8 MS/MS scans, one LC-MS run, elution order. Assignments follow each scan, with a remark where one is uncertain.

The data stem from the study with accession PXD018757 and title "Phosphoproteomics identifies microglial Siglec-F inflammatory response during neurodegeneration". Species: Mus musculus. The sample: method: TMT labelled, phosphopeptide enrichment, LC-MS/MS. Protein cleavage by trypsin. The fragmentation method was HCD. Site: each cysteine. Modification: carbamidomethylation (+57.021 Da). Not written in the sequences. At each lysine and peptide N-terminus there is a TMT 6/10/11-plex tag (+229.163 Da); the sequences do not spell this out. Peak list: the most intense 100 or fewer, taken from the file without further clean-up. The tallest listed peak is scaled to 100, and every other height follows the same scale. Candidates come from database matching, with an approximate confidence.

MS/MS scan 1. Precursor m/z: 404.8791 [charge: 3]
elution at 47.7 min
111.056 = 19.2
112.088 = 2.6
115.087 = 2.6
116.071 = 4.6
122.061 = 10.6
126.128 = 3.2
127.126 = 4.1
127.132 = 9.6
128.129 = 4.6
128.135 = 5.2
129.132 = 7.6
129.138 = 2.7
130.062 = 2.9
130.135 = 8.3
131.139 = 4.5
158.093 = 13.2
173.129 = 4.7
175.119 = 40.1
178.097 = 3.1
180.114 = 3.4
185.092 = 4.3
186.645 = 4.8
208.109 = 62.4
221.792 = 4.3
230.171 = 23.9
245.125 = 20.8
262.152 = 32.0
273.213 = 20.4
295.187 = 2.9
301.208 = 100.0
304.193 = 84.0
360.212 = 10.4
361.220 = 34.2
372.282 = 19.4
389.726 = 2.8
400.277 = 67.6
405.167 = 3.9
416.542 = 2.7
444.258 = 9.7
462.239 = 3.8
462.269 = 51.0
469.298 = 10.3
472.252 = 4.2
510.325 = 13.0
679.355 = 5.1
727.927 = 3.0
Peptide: AVSS[+79.9663]PTVSR (prob. 70%); AVS[+79.9663]SPTVSR (prob. 25%)
The doubt is over which residue is modified.
Protein: Tubulin polymerization-promoting protein (Tppp, Q7TQD2); Measured neutral mass: 1211.615 Da
Peak identities (first sequence): 301.208 b1 | 400.277 b2 | 462.269 y4 | 175.119 y1 | 361.220 y3 | 262.152 y2 | 230.171 cleaved tag | 245.125 y2-NH3 | 273.213 a1 | 372.282 a2 | 158.093 y1-NH3 | 469.298 b3-H2O | 444.258 y4-H2O | 127.132 reporter ion | 130.135 reporter ion | 129.132 reporter ion | 128.135 reporter ion | 128.129 reporter ion | 131.139 reporter ion | 127.126 reporter ion | 126.128 reporter ion | 129.138 reporter ion | 112.088 imm. R-NH3

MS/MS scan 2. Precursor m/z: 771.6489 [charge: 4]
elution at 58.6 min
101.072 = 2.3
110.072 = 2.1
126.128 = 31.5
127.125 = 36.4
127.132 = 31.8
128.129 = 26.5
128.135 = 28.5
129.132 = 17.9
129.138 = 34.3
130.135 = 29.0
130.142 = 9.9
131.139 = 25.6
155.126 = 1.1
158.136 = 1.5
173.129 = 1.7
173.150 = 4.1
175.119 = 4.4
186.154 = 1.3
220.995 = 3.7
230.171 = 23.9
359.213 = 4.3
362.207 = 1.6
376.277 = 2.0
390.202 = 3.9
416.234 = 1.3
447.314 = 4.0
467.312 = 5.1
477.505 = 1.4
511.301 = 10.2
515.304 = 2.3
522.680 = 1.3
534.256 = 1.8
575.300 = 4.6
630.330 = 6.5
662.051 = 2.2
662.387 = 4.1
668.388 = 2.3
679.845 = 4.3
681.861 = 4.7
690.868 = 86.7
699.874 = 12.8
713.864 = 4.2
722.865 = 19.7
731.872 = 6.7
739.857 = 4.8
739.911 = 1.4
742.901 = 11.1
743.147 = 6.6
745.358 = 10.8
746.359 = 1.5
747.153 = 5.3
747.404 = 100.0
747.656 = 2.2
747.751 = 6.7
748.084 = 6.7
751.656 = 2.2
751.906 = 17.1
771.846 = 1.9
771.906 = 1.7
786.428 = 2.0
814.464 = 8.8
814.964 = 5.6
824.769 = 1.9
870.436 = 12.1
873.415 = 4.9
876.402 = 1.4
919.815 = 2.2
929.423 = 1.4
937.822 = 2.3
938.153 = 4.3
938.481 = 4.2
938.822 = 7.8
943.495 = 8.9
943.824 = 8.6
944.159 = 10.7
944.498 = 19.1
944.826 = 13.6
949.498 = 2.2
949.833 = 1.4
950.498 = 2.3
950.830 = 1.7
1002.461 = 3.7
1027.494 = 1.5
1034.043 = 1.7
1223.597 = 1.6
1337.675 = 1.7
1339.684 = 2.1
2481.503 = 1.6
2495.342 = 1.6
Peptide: EGVDDQESLRPSNQQAS[+79.9663]KEAK (prob. 55%); EGVDDQESLRPS[+79.9663]NQQASKEAK (prob. 35%)
The doubt is over which residue is modified.
Protein: Secretogranin-1 (Chgb, P16014); Measured neutral mass: 3082.566 Da
Peak identities (first sequence): 127.125 reporter ion | 129.138 reporter ion | 127.132 reporter ion | 126.128 reporter ion | 130.135 reporter ion | 128.135 reporter ion | 128.129 reporter ion | 131.139 reporter ion | 230.171 cleaved tag | 129.132 reporter ion | 745.358 b5 | 130.142 reporter ion | 814.464 y11-H3PO4++ | 630.330 b4 | 814.964 y11-H3PO4++ isotope | 747.153 prec-H3PO4++++ | 467.312 y4++ | 873.415 b6 | 679.845 b10++ | 359.213 b1 | 447.314 y2 | 1002.461 b7 | 101.072 imm. Q | 515.304 b3 | 376.277 y1 | 746.359 b5 isotope | 416.234 b2

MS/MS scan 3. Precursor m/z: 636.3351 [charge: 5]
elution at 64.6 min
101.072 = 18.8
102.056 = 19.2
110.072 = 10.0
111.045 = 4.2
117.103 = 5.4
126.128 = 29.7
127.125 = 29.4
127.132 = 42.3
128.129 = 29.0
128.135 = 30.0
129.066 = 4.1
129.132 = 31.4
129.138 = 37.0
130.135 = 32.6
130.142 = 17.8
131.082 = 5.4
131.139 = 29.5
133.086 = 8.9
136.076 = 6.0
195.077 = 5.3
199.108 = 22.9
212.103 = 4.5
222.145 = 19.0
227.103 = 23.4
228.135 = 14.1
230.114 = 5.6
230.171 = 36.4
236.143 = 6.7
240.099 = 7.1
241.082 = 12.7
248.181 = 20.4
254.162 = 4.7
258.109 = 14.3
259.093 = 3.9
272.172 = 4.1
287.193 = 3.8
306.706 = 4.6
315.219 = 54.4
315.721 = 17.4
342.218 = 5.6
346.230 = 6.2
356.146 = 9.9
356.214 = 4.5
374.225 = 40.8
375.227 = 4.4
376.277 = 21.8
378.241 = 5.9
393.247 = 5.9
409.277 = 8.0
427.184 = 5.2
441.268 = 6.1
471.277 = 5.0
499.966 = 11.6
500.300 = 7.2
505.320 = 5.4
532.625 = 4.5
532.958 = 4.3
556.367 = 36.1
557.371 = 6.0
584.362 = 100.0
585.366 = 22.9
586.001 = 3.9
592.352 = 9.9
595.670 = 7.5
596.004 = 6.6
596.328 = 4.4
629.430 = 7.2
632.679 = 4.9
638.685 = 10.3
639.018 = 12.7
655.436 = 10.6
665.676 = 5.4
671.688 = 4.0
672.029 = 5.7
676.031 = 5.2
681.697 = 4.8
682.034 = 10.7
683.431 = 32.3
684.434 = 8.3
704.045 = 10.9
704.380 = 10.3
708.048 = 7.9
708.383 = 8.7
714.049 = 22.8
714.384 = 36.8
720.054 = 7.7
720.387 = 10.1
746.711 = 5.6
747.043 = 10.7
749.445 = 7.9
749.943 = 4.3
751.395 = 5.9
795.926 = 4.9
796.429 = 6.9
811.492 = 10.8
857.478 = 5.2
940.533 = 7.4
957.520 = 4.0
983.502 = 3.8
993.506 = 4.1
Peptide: GSPIVQEPEEASEPKEESS[+79.9663]PRK (prob. 98%)
Chemical formula: C125[13C]12H225N31[15N]3O49P; Protein: Ankyrin-2 (Ank2, Q8C8R3); Measured neutral mass: 3176.639 Da
Peak identities: 584.362 b4 | 315.219 y3++ | 127.132 reporter ion | 374.225 b2 | 129.138 reporter ion | 230.171 cleaved tag | 556.367 a4 | 130.135 reporter ion | 683.431 b5 | 129.132 reporter ion | 128.135 reporter ion | 126.128 reporter ion | 131.139 reporter ion | 127.125 reporter ion | 128.129 reporter ion | 585.366 b4 isotope | 376.277 y1 | 102.056 imm. E | 101.072 imm. Q | 130.142 reporter ion | 315.721 y3++ isotope | 811.492 b6 | 747.043 y15+++ isotope | 655.436 a5 | 356.146 internal EPE | 684.434 b5 isotope | 749.445 y9-H3PO4++ | 940.533 b7 | 629.430 y3 | 796.429 y4 | 346.230 a2 | 557.371 a4 isotope | 393.247 y5-H3PO4++ | 746.711 y15+++ | 427.184 internal PEEA | 857.478 y11-H3PO4++ | 471.277 b3 | 306.706 y3-NH3++ | 356.214 b2-H2O | 532.625 y9+++ | 375.227 b2 isotope | 532.958 y9+++ isotope | 749.943 y9-H3PO4++ isotope | 957.520 y13-H3PO4++ | 287.193 b1

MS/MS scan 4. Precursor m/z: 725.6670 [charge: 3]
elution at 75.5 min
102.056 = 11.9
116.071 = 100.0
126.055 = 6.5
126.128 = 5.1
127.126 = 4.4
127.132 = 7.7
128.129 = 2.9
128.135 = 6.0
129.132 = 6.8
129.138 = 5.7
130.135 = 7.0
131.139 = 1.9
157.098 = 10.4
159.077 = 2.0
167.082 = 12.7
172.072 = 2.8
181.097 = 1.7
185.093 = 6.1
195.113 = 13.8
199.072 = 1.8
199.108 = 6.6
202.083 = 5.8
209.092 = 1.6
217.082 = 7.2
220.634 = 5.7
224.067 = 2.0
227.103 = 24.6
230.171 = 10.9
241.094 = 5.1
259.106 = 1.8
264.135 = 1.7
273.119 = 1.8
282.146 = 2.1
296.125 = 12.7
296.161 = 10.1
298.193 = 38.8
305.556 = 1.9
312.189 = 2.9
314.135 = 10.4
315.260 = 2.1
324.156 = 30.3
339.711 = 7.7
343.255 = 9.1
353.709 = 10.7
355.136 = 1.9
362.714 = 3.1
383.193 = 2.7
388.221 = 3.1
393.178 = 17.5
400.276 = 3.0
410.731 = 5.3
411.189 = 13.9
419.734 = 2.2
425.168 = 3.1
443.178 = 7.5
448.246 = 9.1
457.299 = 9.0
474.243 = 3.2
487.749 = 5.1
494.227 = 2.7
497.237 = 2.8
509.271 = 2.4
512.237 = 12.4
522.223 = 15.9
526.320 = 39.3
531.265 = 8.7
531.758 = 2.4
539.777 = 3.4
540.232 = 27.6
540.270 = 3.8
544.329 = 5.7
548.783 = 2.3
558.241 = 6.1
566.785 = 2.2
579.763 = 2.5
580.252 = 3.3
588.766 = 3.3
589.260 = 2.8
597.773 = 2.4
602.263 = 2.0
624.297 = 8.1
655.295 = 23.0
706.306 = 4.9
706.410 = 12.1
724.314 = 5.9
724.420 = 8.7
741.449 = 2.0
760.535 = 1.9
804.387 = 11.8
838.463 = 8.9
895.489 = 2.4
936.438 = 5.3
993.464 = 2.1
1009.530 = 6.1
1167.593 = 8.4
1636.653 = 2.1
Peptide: LGGS[+79.9663]PTNGNSAAPSPPESEP (prob. 99%)
Chemical formula: C85[13C]4H141N23[15N]O37P; Protein: Diphosphoinositol polyphosphate phosphohydrolase 3-alpha (Nudt10, P0C027); Measured neutral mass: 2173.979 Da
Peak identities: 116.071 y1 | 526.320 b4-H3PO4 | 324.156 internal PPE | 540.232 y5-H2O | 227.103 y2-H2O | 655.295 y6 | 411.189 internal SPPE | 195.113 internal PP | 167.082 internal PS-H2O | 102.056 imm. E | 804.387 b6-H2O | 230.171 cleaved tag | 314.135 y3-H2O | 157.098 internal PS-CO | 343.255 b1 | 457.299 b3 | 838.463 b7-H3PO4 | 1167.593 b11-H3PO4 | 624.297 b4 | 127.132 reporter ion | 443.178 y4-H2O | 217.082 internal ES | 130.135 reporter ion | 129.132 reporter ion | 199.108 internal PT | 185.093 internal PS | 1009.530 b9-H3PO4 | 558.241 y5 | 128.135 reporter ion | 202.083 internal NS | 129.138 reporter ion | 936.438 b7 | 241.094 internal GNS-H2O | 126.128 reporter ion | 127.126 reporter ion | 400.276 b2 | 128.129 reporter ion | 172.072 internal NG | 895.489 b8-H3PO4 | 315.260 a1 | 993.464 b8 | 282.146 internal PSP | 159.077 internal SA | 131.139 reporter ion | 199.072 internal ES-H2O | 273.119 internal TNG | 259.106 internal GNS | 264.135 internal PSP-H2O | 181.097 internal PT-H2O

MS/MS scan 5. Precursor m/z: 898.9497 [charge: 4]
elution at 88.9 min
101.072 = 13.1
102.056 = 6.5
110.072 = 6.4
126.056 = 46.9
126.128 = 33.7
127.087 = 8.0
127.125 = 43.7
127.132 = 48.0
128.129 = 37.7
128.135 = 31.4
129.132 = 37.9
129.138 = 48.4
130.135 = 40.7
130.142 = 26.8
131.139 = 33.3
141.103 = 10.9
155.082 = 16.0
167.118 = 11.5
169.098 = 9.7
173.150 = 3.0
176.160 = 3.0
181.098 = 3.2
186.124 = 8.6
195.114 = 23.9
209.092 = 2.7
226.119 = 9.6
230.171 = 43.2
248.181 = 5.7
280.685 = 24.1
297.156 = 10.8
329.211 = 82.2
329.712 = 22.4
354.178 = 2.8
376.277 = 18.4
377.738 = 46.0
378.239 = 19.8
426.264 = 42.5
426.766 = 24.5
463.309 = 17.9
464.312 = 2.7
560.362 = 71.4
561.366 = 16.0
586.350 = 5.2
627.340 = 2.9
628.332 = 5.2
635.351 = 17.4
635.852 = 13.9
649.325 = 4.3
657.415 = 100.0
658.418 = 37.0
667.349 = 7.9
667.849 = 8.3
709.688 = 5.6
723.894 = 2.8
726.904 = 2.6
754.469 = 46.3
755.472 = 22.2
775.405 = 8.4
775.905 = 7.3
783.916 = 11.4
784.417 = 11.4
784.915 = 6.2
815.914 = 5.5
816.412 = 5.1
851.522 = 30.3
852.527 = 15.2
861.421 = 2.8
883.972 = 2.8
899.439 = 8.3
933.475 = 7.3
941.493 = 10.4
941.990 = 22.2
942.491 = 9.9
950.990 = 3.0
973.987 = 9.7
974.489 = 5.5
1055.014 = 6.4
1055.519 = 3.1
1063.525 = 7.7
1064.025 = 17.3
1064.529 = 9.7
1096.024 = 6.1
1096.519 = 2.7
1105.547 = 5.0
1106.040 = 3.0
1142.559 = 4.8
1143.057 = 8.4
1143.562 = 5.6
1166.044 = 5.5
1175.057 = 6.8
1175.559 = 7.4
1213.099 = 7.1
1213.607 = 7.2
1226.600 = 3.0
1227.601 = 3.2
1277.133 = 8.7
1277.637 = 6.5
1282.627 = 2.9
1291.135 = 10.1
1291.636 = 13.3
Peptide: M[+15.9949]GRFPVREDLS[+79.9663]DVTDEDTGPAQPPPPSK (prob. 85%)
Chemical formula: C146[13C]8H245N38[15N]2O54PS; Protein: Rab-like protein 6 (Rabl6, Q5U3K5); Measured neutral mass: 3591.770 Da
Peak identities: 657.415 y4 | 329.211 y4++ | 560.362 y3 | 129.138 reporter ion | 127.132 reporter ion | 754.469 y5 | 377.738 y5++ | 127.125 reporter ion | 230.171 cleaved tag | 426.264 y6++ | 130.135 reporter ion | 129.132 reporter ion | 128.129 reporter ion | 658.418 y4 isotope | 126.128 reporter ion | 131.139 reporter ion | 128.135 reporter ion | 851.522 y6 | 130.142 reporter ion | 426.766 y6++ isotope | 280.685 y3++ | 195.114 internal PP | 329.712 y4++ isotope | 755.472 y5 isotope | 378.239 y5++ isotope | 376.277 y1 | 463.309 y2 | 155.082 internal GP | 561.366 y3 isotope | 852.527 y6 isotope | 101.072 imm. Q | 167.118 internal PP-CO | 141.103 internal PA-CO | 297.156 internal PAQ | 169.098 internal PA | 226.119 internal QP | 775.405 y13++ | 667.849 b9++ isotope | 127.087 internal GP-CO | 667.349 b9++ | 775.905 y13++ isotope | 102.056 imm. E | 815.914 b12-H3PO4++ | 816.412 b12-H3PO4++ isotope | 354.178 internal GPAQ | 723.894 b10++ | 464.312 y2 isotope

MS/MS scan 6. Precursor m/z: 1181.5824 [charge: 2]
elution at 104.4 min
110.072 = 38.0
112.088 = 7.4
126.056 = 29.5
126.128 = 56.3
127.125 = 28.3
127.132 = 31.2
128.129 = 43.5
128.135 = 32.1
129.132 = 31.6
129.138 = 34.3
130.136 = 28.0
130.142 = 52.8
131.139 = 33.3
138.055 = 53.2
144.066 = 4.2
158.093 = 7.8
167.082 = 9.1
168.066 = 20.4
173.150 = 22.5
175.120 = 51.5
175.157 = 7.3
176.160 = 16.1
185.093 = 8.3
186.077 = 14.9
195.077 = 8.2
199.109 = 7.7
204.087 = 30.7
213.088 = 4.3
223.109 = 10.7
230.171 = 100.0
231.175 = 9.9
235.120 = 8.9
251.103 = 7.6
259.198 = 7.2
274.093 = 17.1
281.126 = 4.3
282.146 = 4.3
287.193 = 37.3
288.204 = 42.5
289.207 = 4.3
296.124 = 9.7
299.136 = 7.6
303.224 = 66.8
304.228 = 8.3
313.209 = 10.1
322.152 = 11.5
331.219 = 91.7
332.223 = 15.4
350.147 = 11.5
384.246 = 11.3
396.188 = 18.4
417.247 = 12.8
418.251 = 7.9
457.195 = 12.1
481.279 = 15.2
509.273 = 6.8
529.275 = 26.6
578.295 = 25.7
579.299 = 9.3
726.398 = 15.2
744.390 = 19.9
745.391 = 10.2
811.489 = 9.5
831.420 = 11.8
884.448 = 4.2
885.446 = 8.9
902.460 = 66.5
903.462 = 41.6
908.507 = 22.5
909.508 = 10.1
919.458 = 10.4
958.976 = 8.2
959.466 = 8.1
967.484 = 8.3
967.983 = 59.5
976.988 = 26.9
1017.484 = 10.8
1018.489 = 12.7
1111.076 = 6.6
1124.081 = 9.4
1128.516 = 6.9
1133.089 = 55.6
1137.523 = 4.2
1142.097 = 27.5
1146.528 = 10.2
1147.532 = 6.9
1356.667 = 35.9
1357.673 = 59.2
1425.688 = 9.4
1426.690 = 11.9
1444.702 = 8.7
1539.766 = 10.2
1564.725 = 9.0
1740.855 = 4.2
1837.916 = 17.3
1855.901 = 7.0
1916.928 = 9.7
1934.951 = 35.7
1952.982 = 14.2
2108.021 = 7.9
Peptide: TPPSNLS[+79.9663]PIEDASPTEELR (prob. 90%); TPPS[+79.9663]NLSPIEDASPTEELR (prob. 5%)
The doubt is over which residue is modified.
Chemical formula: C95[13C]4H162N24[15N]O39P; Measured neutral mass: 2361.150 Da
Peak identities (first sequence): 230.171 cleaved tag | 331.219 b1 | 303.224 a1 | 902.460 y8 | 1357.673 y12 isotope | 126.128 reporter ion | 130.142 reporter ion | 175.120 y1 | 128.129 reporter ion | 288.204 y2 | 903.462 y8 isotope | 1356.667 y12 | 129.138 reporter ion | 131.139 reporter ion | 128.135 reporter ion | 129.132 reporter ion | 127.132 reporter ion | 127.125 reporter ion | 130.136 reporter ion | 908.507 b7-H3PO4 | 744.390 y6 | 396.188 internal PPSN | 332.223 b1 isotope | 726.398 b5 | 417.247 y3 | 1018.489 y9 isotope | 457.195 internal PTEE | 1426.690 y13-H3PO4 isotope | 831.420 y7 | 1017.484 y9 | 745.391 y6 isotope | 1146.528 y10 | 909.508 b7-H3PO4 isotope | 231.175 cleaved tag isotope | 1425.688 y13-H3PO4 | 304.228 a1 isotope | 967.484 y18-H3PO4++ | 158.093 y1-NH3 | 299.136 internal PSN | 112.088 imm. R-NH3 | 1128.516 y10-H2O | 1147.532 y10 isotope | 509.273 internal PPSNL | 281.126 internal PSN-H2O | 282.146 internal PPS | 289.207 y2 isotope | 884.448 y8-H2O

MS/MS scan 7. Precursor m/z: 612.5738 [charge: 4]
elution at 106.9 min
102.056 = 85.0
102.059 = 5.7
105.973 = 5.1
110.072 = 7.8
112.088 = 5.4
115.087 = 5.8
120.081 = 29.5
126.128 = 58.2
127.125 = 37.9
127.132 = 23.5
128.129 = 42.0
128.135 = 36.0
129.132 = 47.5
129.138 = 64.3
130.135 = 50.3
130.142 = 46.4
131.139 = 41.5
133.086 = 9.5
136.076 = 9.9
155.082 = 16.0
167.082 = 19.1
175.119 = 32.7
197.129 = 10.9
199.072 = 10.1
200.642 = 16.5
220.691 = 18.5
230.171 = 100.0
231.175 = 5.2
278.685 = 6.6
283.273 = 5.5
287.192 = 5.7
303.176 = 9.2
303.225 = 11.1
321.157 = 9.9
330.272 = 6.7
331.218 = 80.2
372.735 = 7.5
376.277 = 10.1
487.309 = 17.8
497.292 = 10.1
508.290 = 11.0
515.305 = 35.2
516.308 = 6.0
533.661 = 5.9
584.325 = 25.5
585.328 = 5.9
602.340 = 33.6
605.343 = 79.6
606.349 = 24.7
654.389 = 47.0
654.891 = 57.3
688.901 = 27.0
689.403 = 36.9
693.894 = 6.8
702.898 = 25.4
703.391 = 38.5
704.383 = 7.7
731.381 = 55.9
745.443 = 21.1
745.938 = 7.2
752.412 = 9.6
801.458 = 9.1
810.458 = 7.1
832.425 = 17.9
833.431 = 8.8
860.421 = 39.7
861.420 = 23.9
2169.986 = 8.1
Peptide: TPSSEEIS[+79.9663]PTKFPGLYR (prob. 99%)
Chemical formula: C102[13C]8H174N23[15N]2O35P; Protein: RalA-binding protein 1 (Ralbp1, Q62172); Measured neutral mass: 2446.266 Da
Peak identities: 230.171 cleaved tag | 102.056 imm. E | 331.218 b1 | 605.343 y5 | 129.138 reporter ion | 126.128 reporter ion | 654.891 y9++ isotope | 731.381 b5 | 130.135 reporter ion | 129.132 reporter ion | 654.389 y9++ | 130.142 reporter ion | 128.129 reporter ion | 131.139 reporter ion | 860.421 b6 | 127.125 reporter ion | 689.403 y10-H3PO4++ isotope | 128.135 reporter ion | 515.305 b3 | 602.340 b4 | 175.119 y1 | 120.081 imm. F | 688.901 y10-H3PO4++ | 584.325 b4-H2O | 606.349 y5 isotope | 861.420 b6 isotope | 127.132 reporter ion | 745.443 y11-H3PO4++ | 832.425 a6 | 487.309 a3 | 155.082 internal PG | 303.225 a1 | 508.290 y4 | 497.292 b3-H2O | 136.076 imm. Y | 321.157 y2-NH3 | 752.412 y6 | 303.176 y5++ | 833.431 a6 isotope | 745.938 y11-H3PO4++ isotope | 516.308 b3 isotope | 585.328 b4-H2O isotope | 112.088 imm. R-NH3 | 231.175 cleaved tag isotope

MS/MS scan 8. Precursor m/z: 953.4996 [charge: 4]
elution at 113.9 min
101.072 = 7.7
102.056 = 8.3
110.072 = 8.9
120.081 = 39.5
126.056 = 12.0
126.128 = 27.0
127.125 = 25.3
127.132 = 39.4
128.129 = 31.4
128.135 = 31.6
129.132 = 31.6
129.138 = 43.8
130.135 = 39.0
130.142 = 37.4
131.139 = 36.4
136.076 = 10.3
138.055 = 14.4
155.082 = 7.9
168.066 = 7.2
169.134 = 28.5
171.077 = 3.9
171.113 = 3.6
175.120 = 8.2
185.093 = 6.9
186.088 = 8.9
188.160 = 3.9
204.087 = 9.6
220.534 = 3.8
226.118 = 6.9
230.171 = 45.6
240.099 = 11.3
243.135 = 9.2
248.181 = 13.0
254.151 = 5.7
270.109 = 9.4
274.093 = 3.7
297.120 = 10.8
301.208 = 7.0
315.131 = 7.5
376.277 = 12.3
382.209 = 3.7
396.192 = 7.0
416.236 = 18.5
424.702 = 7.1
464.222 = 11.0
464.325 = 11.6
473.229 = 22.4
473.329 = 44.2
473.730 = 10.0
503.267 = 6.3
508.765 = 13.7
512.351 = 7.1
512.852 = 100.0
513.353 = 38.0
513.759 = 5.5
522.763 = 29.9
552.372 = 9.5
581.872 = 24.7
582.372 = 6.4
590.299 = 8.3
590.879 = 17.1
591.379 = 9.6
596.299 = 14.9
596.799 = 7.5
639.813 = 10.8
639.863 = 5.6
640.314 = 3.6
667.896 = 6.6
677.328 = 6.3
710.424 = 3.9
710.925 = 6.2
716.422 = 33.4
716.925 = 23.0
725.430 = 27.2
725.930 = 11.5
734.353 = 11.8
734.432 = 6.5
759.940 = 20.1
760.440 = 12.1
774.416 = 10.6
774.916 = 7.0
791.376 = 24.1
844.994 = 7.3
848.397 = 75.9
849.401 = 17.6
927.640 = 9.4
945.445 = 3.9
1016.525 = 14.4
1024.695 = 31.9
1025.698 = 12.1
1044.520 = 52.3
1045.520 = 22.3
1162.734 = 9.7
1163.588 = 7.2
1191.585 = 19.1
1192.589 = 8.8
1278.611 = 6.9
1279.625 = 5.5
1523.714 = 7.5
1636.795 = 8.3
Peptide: ADSSSGGGPVFSSTGILEQGLSPGDSS[+79.9663]PPKPK (prob. 95%)
Chemical formula: C154[13C]12H268N38[15N]3O58P; Protein: Rho GTPase-activating protein 17 (Arhgap17, Q3UIA2); Measured neutral mass: 3809.969 Da
Peak identities: 512.852 y5++ | 848.397 b8 | 1044.520 b10 | 230.171 cleaved tag | 473.329 y2 | 129.138 reporter ion | 120.081 imm. F | 127.132 reporter ion | 130.135 reporter ion | 513.353 y5++ isotope | 130.142 reporter ion | 131.139 reporter ion | 1024.695 y5 | 129.132 reporter ion | 128.135 reporter ion | 128.129 reporter ion | 725.430 y10-H3PO4++ | 126.128 reporter ion | 127.125 reporter ion | 791.376 b7 | 1045.520 b10 isotope | 1191.585 b11 | 416.236 b2 | 849.401 b8 isotope | 590.879 y7-H3PO4++ | 1016.525 a10 | 376.277 y1 | 1025.698 y5 isotope | 734.353 b6 | 464.325 y4++ | 725.930 y10-H3PO4++ isotope | 297.120 internal EQG-H2O | 774.416 y10++ | 591.379 y7-H3PO4++ isotope | 552.372 internal PPK | 270.109 internal PGD | 927.640 y4 | 243.135 internal LE | 186.088 internal QG | 1192.589 b11 isotope | 590.299 b4 | 102.056 imm. E | 1636.795 b16 | 155.082 internal GP | 101.072 imm. Q | 315.131 internal EQG | 1523.714 b15 | 1163.588 a11 | 301.208 b1 | 774.916 y10++ isotope | 1278.611 b12 | 185.093 internal SP | 503.267 b3 | 677.328 b5 | 254.151 internal GPV | 639.863 y7++ | 1279.625 b12 isotope | 945.445 b9 | 171.113 internal GI